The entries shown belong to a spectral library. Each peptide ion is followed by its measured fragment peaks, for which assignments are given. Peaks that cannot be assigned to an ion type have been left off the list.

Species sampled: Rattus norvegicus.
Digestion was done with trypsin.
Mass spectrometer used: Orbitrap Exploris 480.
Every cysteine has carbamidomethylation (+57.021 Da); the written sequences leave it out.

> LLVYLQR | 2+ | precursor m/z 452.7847
136.076/100 = imm Y
175.119/201 = y1
185.165/79 = internal-LV-CO
199.181/719 = a2
213.160/29 = internal-LV
227.175/373 = b2
235.144/57 = internal-VY-CO
242.150/35 = internal-LQ
249.160/26 = internal-YL-CO
263.139/56 = internal-VY
277.155/15 = internal-YL
286.151/88 = y2-NH3
303.177/62 = y2
326.244/15 = b3
376.223/37 = internal-LVY
416.262/178 = y3
579.325/615 = y4
678.393/1000 = y5
791.478/205 = y6
Confidence in the match: very strong

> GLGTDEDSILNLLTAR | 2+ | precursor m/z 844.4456
143.118/564 = a2
175.119/417 = y1
228.135/272 = b3
246.156/251 = y2
347.203/442 = y3
460.285/230 = y4
687.415/508 = y6
800.500/1000 = y7
1000.614/341 = y9
1115.637/315 = y10
1359.709/458 = y12
Confidence in the match: very strong